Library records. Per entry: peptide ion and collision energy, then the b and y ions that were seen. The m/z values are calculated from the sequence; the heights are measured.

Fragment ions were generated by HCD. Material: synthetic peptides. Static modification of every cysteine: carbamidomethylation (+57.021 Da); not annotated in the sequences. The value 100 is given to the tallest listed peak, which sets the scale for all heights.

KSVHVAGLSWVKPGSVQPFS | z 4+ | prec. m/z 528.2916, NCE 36
106.050	53	y1+
216.134	3	b2+
226.634	5	b4++
253.118	33	y2+
276.169	14	b5++
311.687	18	b6++
315.203	5	b3+
340.198	20	b7++
350.171	100	y3+
355.866	2	b10+++
396.740	38	b8++
440.256	43	b9++
452.262	34	b4+
511.956	36	b15+++
533.296	34	b10++
544.979	20	b16+++
551.330	26	b5+
582.830	20	b11++
587.665	5	b17+++
622.367	10	b6+
646.877	4	b12++
679.389	12	b7+
723.914	3	b14++
767.430	30	b15++
792.473	23	b8+
816.965	38	b16++
879.505	19	b9+
880.994	10	b17++
1065.584	9	b10+
1164.652	9	b11+

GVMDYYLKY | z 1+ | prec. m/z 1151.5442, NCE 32
157.097	27	b2+
182.081	2	y1+
288.138	17	b3+
310.176	99	y2+
403.165	87	b4+
423.260	41	y3+
566.228	100	b5+
586.324	39	y4+
729.291	64	b6+
749.387	21	y5+
842.375	19	b7+
864.414	5	y6+
970.470	3	b8+
995.454	7	y7+

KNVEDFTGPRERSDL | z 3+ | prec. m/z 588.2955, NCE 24
243.145	2	b2+
342.214	3	b3+
586.283	9	b5+
589.302	34	y10++
646.815	8	y11++
711.336	18	y12++
760.871	33	y13++
817.892	100	y14++

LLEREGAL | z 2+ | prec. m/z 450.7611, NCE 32
132.102	16	y1+
203.139	3	y2+
227.175	7	b2+
512.319	2	b4+
545.304	12	y5+
641.362	1	b5+
674.347	100	y6+
698.383	9	b6+
769.420	18	b7+
787.431	60	y7+

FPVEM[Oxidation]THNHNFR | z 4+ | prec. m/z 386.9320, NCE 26
175.119	9	y1+
218.619	2	y3++
245.128	6	b2+
275.469	2	y6+++
287.148	6	y4++
322.187	15	y2+
344.170	11	y5++
401.177	4	y9+++
412.699	20	y6++
434.200	20	y10+++
436.230	27	y3+
463.223	13	y7++
466.551	100	y11+++
473.239	2	b4+
536.741	25	y8++
573.289	18	y4+
601.262	67	y9++
650.796	46	y10++
687.332	22	y5+
824.391	5	y6+
925.439	3	y7+

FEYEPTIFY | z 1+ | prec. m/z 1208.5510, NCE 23
277.118	3	b2+
440.182	4	b3+
442.234	2	y3+
569.224	16	b4+
640.334	100	y5+
666.277	2	b5+
767.325	14	b6+
769.377	9	y6+
880.409	96	b7+
932.440	5	y7+
1027.477	49	b8+

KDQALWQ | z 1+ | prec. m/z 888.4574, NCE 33
147.076	16	y1+
244.129	46	b2+
333.156	25	y2+
372.188	32	b3+
443.225	56	b4+
517.277	3	y4+
556.309	100	b5+
645.336	3	y5+
742.388	57	b6+

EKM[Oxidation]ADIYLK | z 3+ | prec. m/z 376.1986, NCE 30
147.113	100	y1+
212.134	6	y3++
258.145	4	b2+
260.197	82	y2+
268.676	4	y4++
405.180	2	b3+
423.260	93	y3+
476.217	1	b4+
499.273	3	y8++
536.344	29	y4+
591.244	12	b5+
651.371	7	y5+

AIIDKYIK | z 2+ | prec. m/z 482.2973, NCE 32
147.113	17	y1+
185.128	30	b2+
260.197	8	y2+
298.213	2	b3+
390.237	21	y6++
413.239	2	b4+
423.260	21	y3+
446.779	13	y7++
541.334	2	b5+
551.355	29	y4+
666.382	50	y5+
704.398	10	b6+
779.466	100	y6+
817.482	3	b7+
892.550	4	y7+

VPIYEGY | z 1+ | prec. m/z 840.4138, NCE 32
182.081	12	y1+
197.128	100	b2+
239.103	16	y2+
310.213	57	b3+
368.145	10	y3+
473.276	44	b4+
531.209	24	y4+
602.318	28	b5+
644.293	2	y5+
659.340	8	b6+
741.345	45	y6+

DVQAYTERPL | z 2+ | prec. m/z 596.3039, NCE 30
132.102	21	y1+
215.103	34	b2+
229.155	28	y2+
343.161	54	b3+
385.256	17	y3+
389.708	5	y6++
414.198	27	b4+
489.256	6	y8++
514.298	21	y4+
615.346	58	y5+
778.409	86	y6+
849.446	100	y7+
963.453	13	b8+
977.505	33	y8+